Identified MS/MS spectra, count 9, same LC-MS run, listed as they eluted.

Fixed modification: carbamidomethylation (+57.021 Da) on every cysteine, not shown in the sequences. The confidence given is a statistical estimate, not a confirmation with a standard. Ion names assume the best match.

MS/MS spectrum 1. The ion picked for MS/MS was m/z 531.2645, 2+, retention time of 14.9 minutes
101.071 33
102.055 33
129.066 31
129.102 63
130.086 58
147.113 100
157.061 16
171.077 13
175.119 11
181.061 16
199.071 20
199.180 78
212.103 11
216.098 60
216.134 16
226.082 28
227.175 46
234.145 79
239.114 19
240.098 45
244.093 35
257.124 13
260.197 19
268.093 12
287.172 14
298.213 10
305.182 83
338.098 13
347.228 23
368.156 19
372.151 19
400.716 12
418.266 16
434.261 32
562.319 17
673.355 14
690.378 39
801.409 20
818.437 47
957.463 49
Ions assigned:
147.113,y1
260.197,y2
347.228,y3
434.261,y4
562.319,y5
690.378,y6
818.437,y7
244.093,b2
372.151,b3
129.102,y1-H2O
130.086,y1-NH3
673.355,y6-NH3
801.409,y7-NH3
400.716,y7-H2O^2
226.082,b2-H2O
216.098,a2
257.124,QQ internal
101.071,Imm-Q
102.055,Imm-E
ID: NEQQQSSIK - confident
Modified residues: none
Precursor mass error: -0.4 ppm

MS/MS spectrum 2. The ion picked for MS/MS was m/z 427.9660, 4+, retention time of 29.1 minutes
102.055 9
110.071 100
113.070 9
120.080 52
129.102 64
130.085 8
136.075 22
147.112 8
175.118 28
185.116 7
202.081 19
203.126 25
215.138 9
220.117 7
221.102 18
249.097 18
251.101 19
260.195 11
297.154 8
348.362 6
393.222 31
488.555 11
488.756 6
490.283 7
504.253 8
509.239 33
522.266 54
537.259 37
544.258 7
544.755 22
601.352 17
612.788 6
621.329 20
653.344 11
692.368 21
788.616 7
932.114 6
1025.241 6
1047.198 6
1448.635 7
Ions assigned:
175.118,y1
393.222,y3
522.266,y4
621.329,y5
692.368,y6
544.258,y9^2
612.788,y10^2
537.259,y13^3
509.239,b8^2
544.755,b9^2
504.253,y4-H2O
102.055,Imm-E
110.071,Imm-H
120.080,Imm-F
ID: VKEQHEEHAVEAFR - confident
Modified residues: none
Precursor mass error: +1.2 ppm

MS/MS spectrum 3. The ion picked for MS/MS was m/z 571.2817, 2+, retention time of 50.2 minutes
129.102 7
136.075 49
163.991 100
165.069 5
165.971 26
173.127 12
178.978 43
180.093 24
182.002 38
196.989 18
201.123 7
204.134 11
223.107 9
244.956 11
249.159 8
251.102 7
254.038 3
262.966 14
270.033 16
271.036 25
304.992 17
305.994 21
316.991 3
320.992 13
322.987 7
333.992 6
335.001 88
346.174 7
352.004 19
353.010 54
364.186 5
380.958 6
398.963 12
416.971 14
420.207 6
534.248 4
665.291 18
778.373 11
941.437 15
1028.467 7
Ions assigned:
204.134,y2
420.207,y4
534.248,y5
665.291,y6
778.373,y7
941.437,y8
1028.467,y9
201.123,b2
364.186,b3
129.102,y1-H2O
346.174,b3-H2O
173.127,a2
136.075,Imm-Y
ID: LSYLMNSEGK - confident
Modified residues: none
Precursor mass error: +0.3 ppm

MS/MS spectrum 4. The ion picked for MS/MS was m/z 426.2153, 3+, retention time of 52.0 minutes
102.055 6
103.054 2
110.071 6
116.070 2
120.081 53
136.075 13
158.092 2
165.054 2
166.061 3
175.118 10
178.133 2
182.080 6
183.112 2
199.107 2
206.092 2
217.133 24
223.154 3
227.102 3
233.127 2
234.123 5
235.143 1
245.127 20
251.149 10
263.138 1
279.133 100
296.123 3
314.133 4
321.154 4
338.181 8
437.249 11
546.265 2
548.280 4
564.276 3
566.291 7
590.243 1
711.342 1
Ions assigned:
175.118,y1
338.181,y2
437.249,y3
566.291,y4
251.149,b2
564.276,b5
711.342,b6
158.092,y1-NH3
321.154,y2-NH3
548.280,y4-H2O
546.265,b5-H2O
223.154,a2
199.107,PE-CO internal
227.102,PE internal
235.143,VY-CO internal
263.138,VY internal
296.123,PES-H2O internal
314.133,PES internal
590.243,PESFE internal
102.055,Imm-E
110.071,Imm-H
120.081,Imm-F
136.075,Imm-Y
ID: LHPESFEVYR - confident
Modified residues: none
Precursor mass error: -0.6 ppm

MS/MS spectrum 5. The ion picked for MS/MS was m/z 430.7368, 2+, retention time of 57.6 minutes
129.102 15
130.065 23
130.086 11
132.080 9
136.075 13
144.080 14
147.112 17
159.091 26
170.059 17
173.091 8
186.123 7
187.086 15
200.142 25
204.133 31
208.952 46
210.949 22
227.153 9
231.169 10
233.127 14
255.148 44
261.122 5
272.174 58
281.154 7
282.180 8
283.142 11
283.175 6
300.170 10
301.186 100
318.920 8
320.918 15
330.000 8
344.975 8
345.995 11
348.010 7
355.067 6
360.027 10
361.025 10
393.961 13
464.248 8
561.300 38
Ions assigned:
147.112,y1
204.133,y2
301.186,y3
464.248,y4
561.300,y5
281.154,y5^2
300.170,b2
129.102,y1-H2O
130.086,y1-NH3
186.123,y2-H2O
283.175,y3-H2O
272.174,a2
233.127,PY-CO internal
261.122,PY internal
136.075,Imm-Y
159.091,Imm-W
ID: WLPYPGK - confident
Modified residues: none
Precursor mass error: -0.2 ppm

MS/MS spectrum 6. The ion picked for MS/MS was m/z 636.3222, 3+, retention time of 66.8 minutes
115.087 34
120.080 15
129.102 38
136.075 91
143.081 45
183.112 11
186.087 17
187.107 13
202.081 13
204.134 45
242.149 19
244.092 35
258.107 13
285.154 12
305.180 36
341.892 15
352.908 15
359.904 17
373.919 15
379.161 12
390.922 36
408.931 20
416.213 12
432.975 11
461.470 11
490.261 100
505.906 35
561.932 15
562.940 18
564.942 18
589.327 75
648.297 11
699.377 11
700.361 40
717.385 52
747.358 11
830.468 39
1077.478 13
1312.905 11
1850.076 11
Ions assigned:
204.134,y2
305.180,y3
490.261,y5
589.327,y6
717.385,y7
830.468,y8
143.081,b2
242.149,b3
648.297,b7
747.358,b8
1077.478,b11
129.102,y1-H2O
187.107,y2-NH3
416.213,y4-NH3
699.377,y7-H2O
700.361,y7-NH3
115.087,a2
186.087,GQ internal
202.081,SN internal
244.092,NE internal
285.154,QVG internal
136.075,Imm-Y
ID: AAVDAGYVSNELQVGQTGK - confident
Modified residues: none
Precursor mass error: +0.8 ppm

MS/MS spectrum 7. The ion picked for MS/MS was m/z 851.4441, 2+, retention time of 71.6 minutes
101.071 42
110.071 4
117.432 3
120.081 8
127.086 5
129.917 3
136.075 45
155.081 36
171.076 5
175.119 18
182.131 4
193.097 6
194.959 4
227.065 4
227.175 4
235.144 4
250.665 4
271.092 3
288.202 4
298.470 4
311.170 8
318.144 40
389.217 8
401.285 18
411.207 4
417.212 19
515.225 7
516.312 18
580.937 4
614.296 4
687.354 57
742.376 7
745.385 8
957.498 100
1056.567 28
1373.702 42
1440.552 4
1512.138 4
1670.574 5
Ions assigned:
175.119,y1
288.202,y2
401.285,y3
516.312,y4
957.498,y8
1056.567,y9
1373.702,y12
687.354,y12^2
745.385,b7
742.376,y6-NH3
311.170,b3-H2O
127.086,PG-CO internal
155.081,PG internal
227.175,IL internal
318.144,PGY internal
417.212,PGYV internal
101.071,Imm-Q
136.075,Imm-Y
ID: ISQPGYVPTQDDILR - confident
Modified residues: none
Precursor mass error: +0.2 ppm

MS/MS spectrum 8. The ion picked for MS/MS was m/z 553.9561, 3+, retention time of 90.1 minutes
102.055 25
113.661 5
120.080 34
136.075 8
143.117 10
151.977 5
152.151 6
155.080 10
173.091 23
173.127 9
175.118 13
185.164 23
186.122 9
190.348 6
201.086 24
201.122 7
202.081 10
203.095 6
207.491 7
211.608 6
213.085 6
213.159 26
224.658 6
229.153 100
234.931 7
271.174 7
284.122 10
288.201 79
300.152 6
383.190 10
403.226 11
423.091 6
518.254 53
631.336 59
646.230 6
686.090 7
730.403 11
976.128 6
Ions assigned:
175.118,y1
288.201,y2
403.226,y3
518.254,y4
631.336,y5
730.403,y6
201.086,b2
271.174,y2-NH3
284.122,b3-H2O
383.190,b4-H2O
173.091,a2
173.127,TV-CO internal
185.164,VI-CO internal
201.122,TV internal
202.081,SN internal
213.159,VI internal
102.055,Imm-E
ID: AETVAGLSSNVIDDLR - probable
Modified residues: none
Precursor mass error: -0.6 ppm

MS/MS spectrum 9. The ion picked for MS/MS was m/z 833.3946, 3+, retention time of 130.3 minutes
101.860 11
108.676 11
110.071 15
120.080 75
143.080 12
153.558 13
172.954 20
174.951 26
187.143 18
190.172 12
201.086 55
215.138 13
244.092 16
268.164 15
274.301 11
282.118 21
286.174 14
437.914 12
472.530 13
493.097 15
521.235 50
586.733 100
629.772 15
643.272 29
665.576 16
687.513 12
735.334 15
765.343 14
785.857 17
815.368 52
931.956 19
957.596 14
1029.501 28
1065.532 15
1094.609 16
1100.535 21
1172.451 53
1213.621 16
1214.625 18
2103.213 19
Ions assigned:
521.235,y4
815.368,y6
1029.501,y8
1100.535,y9
1213.621,y10
282.118,b3
1172.451,b12
586.733,b12^2
643.272,b13^2
735.334,b15^2
785.857,b16^2
143.080,AA internal
187.143,TL-CO internal
201.086,AE internal
215.138,TL internal
244.092,NE internal
268.164,IAT-H2O internal
286.174,IAT internal
110.071,Imm-H
120.080,Imm-F
1214.625,y10 isotope
ID: SGHPTSSCSAAEIIATLFFNEMK - probable
Modified residues: only the fixed ones
Precursor mass error: +0.1 ppm

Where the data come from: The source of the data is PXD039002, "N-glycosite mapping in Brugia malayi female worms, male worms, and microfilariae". The specimen is from Brugia malayi. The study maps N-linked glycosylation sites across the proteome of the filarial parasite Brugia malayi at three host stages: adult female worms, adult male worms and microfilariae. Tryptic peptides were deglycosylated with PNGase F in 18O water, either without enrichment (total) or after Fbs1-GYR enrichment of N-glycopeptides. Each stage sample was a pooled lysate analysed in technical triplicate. Conditions of this sample: material: whole worms; time: adult female; treatment: PNGase F deglycosylation in 18O water; extract: total tryptic peptides (no enrichment). Proteolysis: trypsin. MS instrument: Q Exactive | fragmentation: HCD.